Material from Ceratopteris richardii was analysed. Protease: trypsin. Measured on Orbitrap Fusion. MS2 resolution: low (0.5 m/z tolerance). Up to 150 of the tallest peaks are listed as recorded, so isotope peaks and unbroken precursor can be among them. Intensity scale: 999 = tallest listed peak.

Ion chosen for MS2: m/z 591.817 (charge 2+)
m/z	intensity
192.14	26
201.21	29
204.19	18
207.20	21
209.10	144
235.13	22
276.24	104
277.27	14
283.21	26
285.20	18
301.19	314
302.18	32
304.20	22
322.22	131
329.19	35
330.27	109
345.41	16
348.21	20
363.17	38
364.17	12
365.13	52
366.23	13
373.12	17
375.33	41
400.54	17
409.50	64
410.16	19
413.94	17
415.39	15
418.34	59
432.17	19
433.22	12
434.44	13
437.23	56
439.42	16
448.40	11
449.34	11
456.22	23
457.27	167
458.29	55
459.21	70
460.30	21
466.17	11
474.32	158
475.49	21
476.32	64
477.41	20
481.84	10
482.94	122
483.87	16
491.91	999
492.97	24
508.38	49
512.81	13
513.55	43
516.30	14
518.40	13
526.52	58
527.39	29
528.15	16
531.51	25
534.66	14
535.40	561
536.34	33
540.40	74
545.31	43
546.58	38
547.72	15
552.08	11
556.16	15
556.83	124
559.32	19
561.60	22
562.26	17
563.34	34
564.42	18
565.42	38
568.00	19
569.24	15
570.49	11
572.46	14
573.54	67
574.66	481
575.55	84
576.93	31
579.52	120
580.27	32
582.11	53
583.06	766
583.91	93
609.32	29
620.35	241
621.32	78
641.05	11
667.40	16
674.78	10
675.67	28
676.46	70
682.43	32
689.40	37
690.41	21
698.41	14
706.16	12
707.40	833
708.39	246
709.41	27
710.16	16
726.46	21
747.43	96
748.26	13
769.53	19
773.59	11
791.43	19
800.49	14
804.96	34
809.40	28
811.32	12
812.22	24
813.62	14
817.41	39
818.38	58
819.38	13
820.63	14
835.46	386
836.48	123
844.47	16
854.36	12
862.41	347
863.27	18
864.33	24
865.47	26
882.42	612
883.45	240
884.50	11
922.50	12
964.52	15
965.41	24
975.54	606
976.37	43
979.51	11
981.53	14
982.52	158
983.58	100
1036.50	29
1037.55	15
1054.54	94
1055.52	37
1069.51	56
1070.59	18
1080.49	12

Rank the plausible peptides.
LSFQSYRPGK, 99%

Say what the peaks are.
201.21 is b2, 283.21 is y3-H2O, 301.19 is y3, 330.27 is b3-H2O, 348.21 is b3, 457.27 is y4, 459.21 is b4-NH3, 460.30 is b4-NH3 isotope, 476.32 is b4, 477.41 is b4 isotope, 482.94 is y8-H2O^2, 491.91 is y8^2, 535.40 is y9^2, 545.31 is b5-H2O, 563.34 is b5, 583.06 is precursor-H2O^2, 620.35 is y5, 621.32 is y5 isotope, 689.40 is y6-H2O, 707.40 is y6, 726.46 is b6, 817.41 is y7-H2O, 818.38 is y7-NH3, 819.38 is y7-NH3 isotope, 835.46 is y7, 836.48 is y7 isotope, 865.47 is b7-NH3, 882.42 is b7, 883.45 is b7 isotope, 982.52 is y8, 983.58 is y8 isotope, 1036.50 is b9, 1037.55 is b9 isotope, 1069.51 is y9, 1070.59 is y9 isotope

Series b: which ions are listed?
b2, b3, b4, b5, b6, b7 and b9.

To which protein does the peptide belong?
Cytochrome f (petA, A0A097A058), residues 135 to 144 (shared; other genes: 5).

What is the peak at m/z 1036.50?
mz=1036.50; ion=b9; description=the first 9 residues (LSFQSYRPG), charge 1+